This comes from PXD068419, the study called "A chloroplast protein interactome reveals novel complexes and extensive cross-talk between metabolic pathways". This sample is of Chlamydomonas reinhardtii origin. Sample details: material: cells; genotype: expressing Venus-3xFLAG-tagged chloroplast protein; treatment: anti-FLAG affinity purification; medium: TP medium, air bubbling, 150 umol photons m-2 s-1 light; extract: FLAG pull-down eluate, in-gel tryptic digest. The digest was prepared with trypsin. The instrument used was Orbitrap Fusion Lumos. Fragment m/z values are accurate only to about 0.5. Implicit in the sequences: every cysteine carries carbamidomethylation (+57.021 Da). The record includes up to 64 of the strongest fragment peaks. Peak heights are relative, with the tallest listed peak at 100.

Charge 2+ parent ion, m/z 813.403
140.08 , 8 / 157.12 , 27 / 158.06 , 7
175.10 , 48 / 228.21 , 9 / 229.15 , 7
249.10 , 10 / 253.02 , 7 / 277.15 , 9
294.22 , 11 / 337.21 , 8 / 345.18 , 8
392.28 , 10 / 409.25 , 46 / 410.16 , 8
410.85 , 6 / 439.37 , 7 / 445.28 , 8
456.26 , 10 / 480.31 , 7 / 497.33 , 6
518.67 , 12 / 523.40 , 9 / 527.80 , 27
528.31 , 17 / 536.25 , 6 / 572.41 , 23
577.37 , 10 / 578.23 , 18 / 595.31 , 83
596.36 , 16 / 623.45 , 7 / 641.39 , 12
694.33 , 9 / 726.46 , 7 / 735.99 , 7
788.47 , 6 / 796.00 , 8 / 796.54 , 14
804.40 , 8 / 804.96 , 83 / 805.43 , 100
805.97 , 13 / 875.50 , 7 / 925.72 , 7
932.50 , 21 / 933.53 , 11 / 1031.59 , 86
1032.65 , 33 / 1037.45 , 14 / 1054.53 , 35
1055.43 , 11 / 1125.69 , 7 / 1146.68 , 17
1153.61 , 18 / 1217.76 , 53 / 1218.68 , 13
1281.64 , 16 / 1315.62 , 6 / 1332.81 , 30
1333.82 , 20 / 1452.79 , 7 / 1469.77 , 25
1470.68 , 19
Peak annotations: y1 175.10 | y3 345.18 | y5 572.41 | y7 788.47 | y8 875.50 | y9 932.50 | y10 1031.59 | y11 1146.68 | y12 1217.76 | y13 1332.81 | y14 1469.77 | b2 294.22 | b3 409.25 | b4 480.31 | b5 595.31 | b6 694.33 | b10 1054.53 | b10²⁺ 527.80 | b11 1153.61 | b12 1281.64 | b12²⁺ 641.39 | y1-H2O 157.12 | y2-H2O 228.21 | y4-NH3 456.26 | y13-NH3 1315.62 | y14-NH3 1452.79 | b2-NH3 277.15 | b3-NH3 392.28 | b5-NH3 578.23 | b10-NH3 1037.45 | a11 1125.69 | b5-H2O or b11²⁺ 577.37 | p-H2O²⁺ 804.40 | b3 isotope 410.16 | b5 isotope 596.36 | y9 isotope 933.53 | y10 isotope 1032.65 | b10 isotope 1055.43 | y12 isotope 1218.68 | y13 isotope 1333.82 | y14 isotope 1470.68
Likeliest peptide: RHDADVGSSEVQVAR
Chance of being right: 99%
Could also be: -
Mods: none
Theoretical neutral mass: 1624.7917 Da
Explained intensity: 70%
Bond coverage: 12 of 14
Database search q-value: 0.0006
From protein: 30S ribosomal protein S15 (CHLRE_06g264300v5, A8HWZ8)
Protein's organism: Chlamydomonas reinhardtii
Order not shown by the fragments: S9-E10, V13-A14